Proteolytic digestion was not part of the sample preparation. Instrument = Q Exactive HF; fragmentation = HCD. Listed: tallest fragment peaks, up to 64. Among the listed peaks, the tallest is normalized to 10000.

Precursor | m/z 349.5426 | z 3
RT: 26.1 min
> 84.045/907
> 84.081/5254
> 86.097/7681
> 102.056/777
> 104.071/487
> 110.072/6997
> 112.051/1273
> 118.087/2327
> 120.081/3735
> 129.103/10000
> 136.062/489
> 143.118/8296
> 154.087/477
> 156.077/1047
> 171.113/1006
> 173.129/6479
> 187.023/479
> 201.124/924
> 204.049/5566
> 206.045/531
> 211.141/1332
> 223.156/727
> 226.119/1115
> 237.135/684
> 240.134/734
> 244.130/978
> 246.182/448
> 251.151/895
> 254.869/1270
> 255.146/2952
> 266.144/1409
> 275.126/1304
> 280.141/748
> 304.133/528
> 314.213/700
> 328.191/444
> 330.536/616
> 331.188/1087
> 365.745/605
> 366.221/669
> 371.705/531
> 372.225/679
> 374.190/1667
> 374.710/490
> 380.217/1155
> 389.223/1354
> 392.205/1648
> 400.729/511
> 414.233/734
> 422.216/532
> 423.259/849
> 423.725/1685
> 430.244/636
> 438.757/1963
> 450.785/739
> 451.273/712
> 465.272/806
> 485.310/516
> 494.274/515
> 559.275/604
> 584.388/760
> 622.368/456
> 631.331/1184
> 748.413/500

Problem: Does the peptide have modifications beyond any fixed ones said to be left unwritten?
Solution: Nope.

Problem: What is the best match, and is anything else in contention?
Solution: GLKDKIHHV
Certainty: very high

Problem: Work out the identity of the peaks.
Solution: 84.081 is imm. K-NH3, 86.097 is imm. L/I, 110.072 is imm. H, 118.087 is y(1), 143.118 is a(2), 171.113 is b(2), 237.135 is y(2)-H2O, 255.146 is y(2), 330.536 is y(8) 3+, 372.225 is internal KDK, 374.710 is y(6) 2+, 392.205 is y(3), 414.233 is b(4), 430.244 is y(7)-NH3 2+, 438.757 is y(7) 2+, 465.272 is b(8) 2+, 485.310 is internal LKDK, 494.274 is internal DKIH, 748.413 is y(6)